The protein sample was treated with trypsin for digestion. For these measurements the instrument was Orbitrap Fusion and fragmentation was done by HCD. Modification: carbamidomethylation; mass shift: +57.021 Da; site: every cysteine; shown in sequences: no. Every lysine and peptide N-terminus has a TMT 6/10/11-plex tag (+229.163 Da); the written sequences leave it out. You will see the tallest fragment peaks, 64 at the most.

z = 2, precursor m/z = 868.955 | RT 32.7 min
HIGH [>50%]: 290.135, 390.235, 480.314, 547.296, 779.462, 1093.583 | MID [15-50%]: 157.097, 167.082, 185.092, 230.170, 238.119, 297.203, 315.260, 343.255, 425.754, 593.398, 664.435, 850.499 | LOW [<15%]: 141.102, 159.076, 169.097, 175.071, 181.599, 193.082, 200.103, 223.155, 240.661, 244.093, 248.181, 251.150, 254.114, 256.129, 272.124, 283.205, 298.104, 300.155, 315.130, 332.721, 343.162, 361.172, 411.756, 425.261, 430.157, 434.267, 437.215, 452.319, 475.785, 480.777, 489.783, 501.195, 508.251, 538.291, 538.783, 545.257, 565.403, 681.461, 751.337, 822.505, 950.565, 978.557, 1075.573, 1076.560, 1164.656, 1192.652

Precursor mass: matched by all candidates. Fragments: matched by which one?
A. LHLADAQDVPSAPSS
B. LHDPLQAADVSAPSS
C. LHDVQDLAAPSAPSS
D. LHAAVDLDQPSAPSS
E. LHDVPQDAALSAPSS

Which one? A, LHLADAQDVPSAPSS. Ion matches (b and y): 15 for A, 5 for B, 7 for C, 7 for D and 5 for E.

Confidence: secure
Labelled peaks:
141.102,int(AP-CO)
157.097,int(PS-CO)
159.076,int(SA)
167.082,int(PS-H2O)
169.097,int(AP)
175.071,y2-H2O
185.092,int(PS)
193.082,y2
200.103,int(AQ)
223.155,int(HL-CO)
230.170,cleaved tag
238.119,int(PSA-H2O)
244.093,int(QD)
251.150,int(HL)
256.129,int(PSA)
272.124,y3-H2O
290.135,y3
300.155,int(LAD)
315.130,int(DAQ)
315.260,a1
343.162,y4-H2O
343.255,b1
361.172,y4
430.157,int(DAQD)
437.215,int(HLAD)
452.319,a2
480.314,b2
480.777,b7-H2O(2+)
489.783,b7(2+)
538.291,b8-H2O(2+)
538.783,b8-NH3(2+)
545.257,y6
547.296,b8(2+)
565.403,a3
593.398,b3
664.435,b4
779.462,b5
822.505,a6
850.499,b6
950.565,a7
978.557,b7
1075.573,b8-H2O
1076.560,b8-NH3
1093.583,b8
1164.656,a9
1192.652,b9